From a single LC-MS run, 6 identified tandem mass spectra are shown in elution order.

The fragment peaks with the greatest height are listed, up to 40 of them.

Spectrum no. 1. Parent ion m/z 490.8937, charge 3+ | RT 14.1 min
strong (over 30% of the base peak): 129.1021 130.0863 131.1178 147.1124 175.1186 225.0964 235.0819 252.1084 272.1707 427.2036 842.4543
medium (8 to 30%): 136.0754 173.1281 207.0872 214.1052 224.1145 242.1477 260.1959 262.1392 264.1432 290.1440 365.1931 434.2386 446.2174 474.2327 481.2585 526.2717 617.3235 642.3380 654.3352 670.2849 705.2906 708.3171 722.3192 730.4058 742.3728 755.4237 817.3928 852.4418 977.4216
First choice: LQNHC[+57.0215]YQVHDR isolated at M+1, almost certain
Bonds covered: 8 of 10; Order not shown by the fragments: L1-Q2, N3-H4
Identified fragments:
| m/z | ion |
|---|---|
| 136.0754 | imm. Y |
| 175.1186 | y1+ |
| 214.1052 | y3++ |
| 242.1477 | b2+ |
| 290.1440 | y2+ |
| 365.1931 | internal-QVH |
| 427.2036 | y3+ |
| 526.2717 | y4+ |
| 654.3352 | y5+ |
| 670.2849 | y10-NH3++ |
| 817.3928 | y6+ |
| 977.4216 | y7+ |

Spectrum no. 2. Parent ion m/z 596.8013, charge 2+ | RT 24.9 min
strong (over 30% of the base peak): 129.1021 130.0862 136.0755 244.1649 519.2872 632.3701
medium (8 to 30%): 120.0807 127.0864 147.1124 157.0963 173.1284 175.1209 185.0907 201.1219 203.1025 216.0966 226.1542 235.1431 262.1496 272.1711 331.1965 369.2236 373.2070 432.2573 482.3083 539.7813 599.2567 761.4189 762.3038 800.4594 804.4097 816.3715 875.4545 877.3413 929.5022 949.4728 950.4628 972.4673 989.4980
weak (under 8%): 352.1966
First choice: TTNNELSAVSR isolated at M+1, almost certain
Bonds covered: 8 of 10; Order not shown by the fragments: A8-V9
Identified fragments:
| m/z | ion |
|---|---|
| 175.1209 | y1+ |
| 185.0907 | b2-H2O+ |
| 203.1025 | b2+ |
| 262.1496 | y2+ |
| 432.2573 | y4+ |
| 519.2872 | y5+ |
| 632.3701 | y6+ |
| 761.4189 | y7+ |
| 875.4545 | y8+ |
| 972.4673 | y9-NH3+ |
| 989.4980 | y9+ |

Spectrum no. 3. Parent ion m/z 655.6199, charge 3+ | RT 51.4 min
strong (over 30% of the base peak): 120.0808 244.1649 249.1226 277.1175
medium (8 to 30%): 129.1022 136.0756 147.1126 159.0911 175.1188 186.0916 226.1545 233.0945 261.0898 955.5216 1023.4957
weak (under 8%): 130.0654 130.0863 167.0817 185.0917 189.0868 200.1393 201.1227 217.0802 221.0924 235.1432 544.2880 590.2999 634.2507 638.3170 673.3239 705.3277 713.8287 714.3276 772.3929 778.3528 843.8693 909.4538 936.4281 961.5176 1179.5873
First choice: FEMESC[+57.0215]GVNHVEGGWPK isolated at M+2, almost certain
Bonds covered: 11 of 16; Order not shown by the fragments: F1-E2, S5-C6, G7-V8, G13-W15
Identified fragments:
| m/z | ion |
|---|---|
| 120.0808 | imm. F |
| 129.1022 | y1-H2O+ |
| 130.0863 | y1-NH3+ |
| 147.1126 | y1+ |
| 159.0911 | imm. W |
| 189.0868 | internal-ES-CO |
| 217.0802 | internal-ES |
| 226.1545 | y2-H2O+ |
| 233.0945 | internal-EM-CO |
| 244.1649 | y2+ |
| 249.1226 | a2+ |
| 261.0898 | internal-EM |
| 277.1175 | b2+ |
| 544.2880 | y5+ |
| 590.2999 | y11++ |
| 673.3239 | y6+ |
| 713.8287 | y13++ |
| 714.3276 | y13++ isotope |
| 772.3929 | y7+ |
| 778.3528 | y14++ |
| 843.8693 | y15++ |
| 909.4538 | y8+ |
| 1023.4957 | y9+ |
| 1179.5873 | y11+ |

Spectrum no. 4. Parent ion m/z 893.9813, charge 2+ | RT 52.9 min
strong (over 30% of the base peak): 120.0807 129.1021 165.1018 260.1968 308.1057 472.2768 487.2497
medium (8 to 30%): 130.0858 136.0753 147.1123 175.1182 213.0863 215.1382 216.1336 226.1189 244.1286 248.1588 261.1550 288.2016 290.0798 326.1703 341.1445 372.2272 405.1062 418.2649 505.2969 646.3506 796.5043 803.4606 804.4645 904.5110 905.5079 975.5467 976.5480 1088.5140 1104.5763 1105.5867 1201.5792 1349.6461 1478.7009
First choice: SKSENVENTVIIPDIK isolated at M+1, highly likely
Bonds covered: 5 of 15; Order not shown by the fragments: S1-K2, S3-V10, P13-D14
Identified fragments:
| m/z | ion |
|---|---|
| 129.1021 | y1-H2O+ |
| 130.0858 | y1-NH3+ |
| 147.1123 | y1+ |
| 216.1336 | b2+ |
| 260.1968 | y2+ |
| 472.2768 | y4+ |
| 1088.5140 | b10+ |

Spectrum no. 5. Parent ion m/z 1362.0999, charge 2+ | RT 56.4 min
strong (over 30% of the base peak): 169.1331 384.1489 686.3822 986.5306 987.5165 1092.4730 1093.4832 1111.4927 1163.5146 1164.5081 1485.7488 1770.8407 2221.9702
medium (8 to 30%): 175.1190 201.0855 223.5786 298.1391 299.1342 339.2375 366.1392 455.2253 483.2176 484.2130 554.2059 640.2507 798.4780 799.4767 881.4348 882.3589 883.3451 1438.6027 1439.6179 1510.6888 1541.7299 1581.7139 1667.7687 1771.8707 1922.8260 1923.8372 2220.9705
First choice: EAGGSVPGGSPEDAAFQ[+0.9840]APLAQESC[+57.0215]C[+57.0215]K isolated at M+2, highly likely
Bonds covered: 10 of 26; Order not shown by the fragments: E1-A2, G3-V6, P7-S10, P11-D13, F16-Q17, P19-L20, A21-E23, S24-K27
Identified fragments:
| m/z | ion |
|---|---|
| 201.0855 | b2+ |
| 298.1391 | internal-Q[+0.9840]AP |
| 299.1342 | internal-PGGS |
| 384.1489 | b5-H2O+ |
| 483.2176 | b6-H2O+ |
| 554.2059 | y4+ |
| 882.3589 | y7+ |
| 1092.4730 | y9+ |
| 1093.4832 | y9+ isotope |
| 1163.5146 | y10+ |
| 1164.5081 | y10+ isotope |
| 1439.6179 | y12+ |
| 1510.6888 | y13+ |
| 1581.7139 | y14+ |
| 1922.8260 | y17+ |
| 1923.8372 | y17+ isotope |
| 2220.9705 | y21+ |
| 2221.9702 | y21+ isotope |

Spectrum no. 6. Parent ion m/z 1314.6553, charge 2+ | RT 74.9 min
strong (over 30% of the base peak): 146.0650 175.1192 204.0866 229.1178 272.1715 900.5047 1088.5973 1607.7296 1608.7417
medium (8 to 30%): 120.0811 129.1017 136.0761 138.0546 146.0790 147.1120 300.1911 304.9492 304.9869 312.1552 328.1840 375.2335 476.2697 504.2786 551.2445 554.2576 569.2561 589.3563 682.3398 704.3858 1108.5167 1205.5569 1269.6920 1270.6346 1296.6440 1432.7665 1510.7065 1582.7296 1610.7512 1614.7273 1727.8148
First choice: SVILEGDQEHSYGAQIPVDLSELK isolated at M+1, highly likely
Bonds covered: 11 of 23; Order not shown by the fragments: V2-I3, L4-H10, G13-Q15, P17-V18, S21-L23
Identified fragments:
| m/z | ion |
|---|---|
| 129.1017 | y1-H2O+ |
| 136.0761 | imm. Y |
| 147.1120 | y1+ |
| 300.1911 | b3+ |
| 312.1552 | internal-PVD |
| 328.1840 | internal-VDL |
| 476.2697 | y4+ |
| 589.3563 | y5+ |
| 704.3858 | y6+ |
| 900.5047 | y8+ |
| 1108.5167 | b10+ |
| 1269.6920 | y12+ |
| 1270.6346 | y23++ |
| 1432.7665 | y13+ |
| 1614.7273 | b15+ |
| 1727.8148 | b16+ |

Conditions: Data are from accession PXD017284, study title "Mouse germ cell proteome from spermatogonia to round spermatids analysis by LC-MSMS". In terms of species, the sample is from Mus musculus. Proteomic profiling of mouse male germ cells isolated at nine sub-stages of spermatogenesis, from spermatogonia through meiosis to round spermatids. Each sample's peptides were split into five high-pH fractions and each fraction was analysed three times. Recorded for this sample: material: male germ cells; time: round spermatids; fraction: fraction 1. Digestion of the proteins employed trypsin. Instrument: Q Exactive HF (fragmentation by HCD).